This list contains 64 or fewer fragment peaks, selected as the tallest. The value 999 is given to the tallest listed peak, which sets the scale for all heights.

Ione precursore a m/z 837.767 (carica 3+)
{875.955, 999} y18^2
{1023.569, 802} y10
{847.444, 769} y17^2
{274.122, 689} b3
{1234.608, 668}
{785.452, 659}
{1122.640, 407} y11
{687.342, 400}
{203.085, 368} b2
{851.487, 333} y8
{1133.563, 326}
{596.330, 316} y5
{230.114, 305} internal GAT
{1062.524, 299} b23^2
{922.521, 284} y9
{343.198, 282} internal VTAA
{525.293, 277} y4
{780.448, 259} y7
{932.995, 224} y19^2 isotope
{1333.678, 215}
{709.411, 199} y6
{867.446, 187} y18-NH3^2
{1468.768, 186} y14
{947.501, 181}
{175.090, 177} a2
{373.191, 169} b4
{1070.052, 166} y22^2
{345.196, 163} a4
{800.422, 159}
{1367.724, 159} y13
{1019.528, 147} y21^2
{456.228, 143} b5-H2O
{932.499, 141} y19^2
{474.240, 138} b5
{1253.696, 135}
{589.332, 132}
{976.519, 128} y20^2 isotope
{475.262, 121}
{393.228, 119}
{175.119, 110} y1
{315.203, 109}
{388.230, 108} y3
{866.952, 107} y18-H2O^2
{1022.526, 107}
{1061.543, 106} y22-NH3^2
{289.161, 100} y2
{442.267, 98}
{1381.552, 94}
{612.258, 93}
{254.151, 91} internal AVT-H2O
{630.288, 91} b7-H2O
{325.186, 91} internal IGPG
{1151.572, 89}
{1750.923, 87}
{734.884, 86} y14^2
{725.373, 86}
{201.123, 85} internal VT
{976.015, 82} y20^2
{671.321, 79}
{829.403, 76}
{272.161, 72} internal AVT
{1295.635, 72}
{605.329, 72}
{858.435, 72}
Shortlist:
#1 AMAVTSSIGPGATNMVTAAALAHVNR | near certain
Elemental formula: C105H179N33O34S2
Calculated mass: 2510.2734 Da
Matched intensity: 70%
Protein's organism: Paracoccus denitrificans
Neutral mass: 2510.279 Da
Order taken from the database: A1-M2, P10-A12, N14-M15

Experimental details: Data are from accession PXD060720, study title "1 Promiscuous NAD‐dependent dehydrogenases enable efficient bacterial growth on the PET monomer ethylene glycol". This one is from Paracoccus denitrificans SD1. Sample details: material: cells. Peptides were generated by digestion with trypsin. MS instrument: Orbitrap Exploris 480 | fragmentation: HCD.